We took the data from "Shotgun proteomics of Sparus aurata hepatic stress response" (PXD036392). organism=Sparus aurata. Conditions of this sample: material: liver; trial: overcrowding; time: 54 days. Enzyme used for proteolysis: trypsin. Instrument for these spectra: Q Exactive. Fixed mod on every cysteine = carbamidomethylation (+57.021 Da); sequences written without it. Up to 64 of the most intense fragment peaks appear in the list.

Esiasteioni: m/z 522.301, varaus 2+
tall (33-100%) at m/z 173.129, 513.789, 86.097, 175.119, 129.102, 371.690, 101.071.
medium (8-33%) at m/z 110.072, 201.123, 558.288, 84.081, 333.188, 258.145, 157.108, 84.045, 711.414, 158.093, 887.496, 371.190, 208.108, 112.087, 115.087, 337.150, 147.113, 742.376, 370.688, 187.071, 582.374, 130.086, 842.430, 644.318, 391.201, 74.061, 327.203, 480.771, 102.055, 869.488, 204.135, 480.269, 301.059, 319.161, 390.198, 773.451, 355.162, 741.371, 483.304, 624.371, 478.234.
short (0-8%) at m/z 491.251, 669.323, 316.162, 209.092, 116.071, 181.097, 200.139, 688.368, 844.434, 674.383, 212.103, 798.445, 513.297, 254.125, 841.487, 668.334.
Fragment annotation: 175.119 y1, 333.188 y3, 674.383 y6, 773.451 y7, 887.496 y8, 483.304 b4, 582.374 b5, 711.414 b6, 798.445 b7, 869.488 b8, 157.108 y1-H2O, 158.093 y1-NH3, 316.162 y3-NH3, 254.125 b2-NH3, 841.487 a8, 513.297 precursor-H2O++, 513.789 precursor-NH3++, 327.203 internal NVL, 84.045 imm. E-H2O, 86.097 imm. L/I, 102.055 imm. E, 112.087 imm. R-NH3
ID: RNVLVESAR
Estimated confidence: confident
Molecular formula: C43H78N16O14
Share of listed intensity explained: 39%
Backbone bonds with an ion: 8 of 8
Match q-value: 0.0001
From protein: Zgc:162944 (zgc:162944, A0A671UWL9)
Protein positions: 92-100
Species: Sparus aurata
Order taken from the database: none